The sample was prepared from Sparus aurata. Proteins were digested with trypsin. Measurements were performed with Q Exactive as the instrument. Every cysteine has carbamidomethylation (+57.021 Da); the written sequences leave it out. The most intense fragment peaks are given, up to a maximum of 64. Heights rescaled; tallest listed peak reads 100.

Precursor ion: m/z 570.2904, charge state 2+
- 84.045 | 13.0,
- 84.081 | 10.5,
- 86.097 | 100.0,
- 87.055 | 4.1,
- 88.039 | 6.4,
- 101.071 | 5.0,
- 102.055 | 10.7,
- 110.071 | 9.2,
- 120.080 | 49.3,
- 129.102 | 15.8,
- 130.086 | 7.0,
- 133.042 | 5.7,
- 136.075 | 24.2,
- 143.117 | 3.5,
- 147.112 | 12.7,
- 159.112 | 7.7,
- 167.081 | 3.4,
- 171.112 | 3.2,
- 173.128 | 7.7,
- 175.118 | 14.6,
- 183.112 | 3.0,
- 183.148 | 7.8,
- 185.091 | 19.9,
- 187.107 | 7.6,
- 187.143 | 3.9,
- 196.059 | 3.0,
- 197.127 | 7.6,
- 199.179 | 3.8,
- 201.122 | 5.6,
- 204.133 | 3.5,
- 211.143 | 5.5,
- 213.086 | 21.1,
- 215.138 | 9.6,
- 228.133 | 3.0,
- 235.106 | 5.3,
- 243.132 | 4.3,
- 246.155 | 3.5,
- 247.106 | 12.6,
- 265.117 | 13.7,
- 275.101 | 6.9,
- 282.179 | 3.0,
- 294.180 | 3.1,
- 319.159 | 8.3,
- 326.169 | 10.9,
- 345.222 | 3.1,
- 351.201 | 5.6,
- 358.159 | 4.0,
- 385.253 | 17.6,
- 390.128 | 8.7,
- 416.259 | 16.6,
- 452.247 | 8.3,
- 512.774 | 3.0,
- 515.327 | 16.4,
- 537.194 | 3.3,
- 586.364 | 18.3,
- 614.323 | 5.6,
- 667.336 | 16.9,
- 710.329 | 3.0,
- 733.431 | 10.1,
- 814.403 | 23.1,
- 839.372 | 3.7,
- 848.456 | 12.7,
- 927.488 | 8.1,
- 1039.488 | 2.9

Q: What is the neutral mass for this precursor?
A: 1138.566 Da, the result of (m/z minus 1.00728) times 2.

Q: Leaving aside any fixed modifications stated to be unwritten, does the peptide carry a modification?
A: No, there is none to report.

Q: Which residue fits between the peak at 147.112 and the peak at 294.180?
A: The spacing comes out at 147.068. That corresponds to phenylalanine (F), residue mass 147.068.

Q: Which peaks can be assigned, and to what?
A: y1 at 147.112; y2 at 294.180; y3 at 351.201; y4 at 452.247; y6 at 667.336; y7 at 814.403; y8 at 927.488; y9 2+ at 512.774; b2 at 213.086; b3 at 326.169; y1-H2O at 129.102; y1-NH3 at 130.086; a1 at 88.039; a2 at 185.091; internal PL-CO at 183.148; internal PL at 211.143; internal FS at 235.106; imm Q-NH3 at 84.045; imm K-NH3 at 84.081; imm L/I at 86.097; imm Q at 101.071; imm F at 120.080

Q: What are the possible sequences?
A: DPLFSQTGFK
Match confidence: 99%
Another precursor seems to contribute: EYDFAVAVAR, charge 2, m/z 570.79; its peaks: y1 at 175.118; y2 at 246.155; y3 at 345.222; y4 at 416.259; y5 at 515.327; y6 at 586.364; y7 at 733.431; y8 at 848.456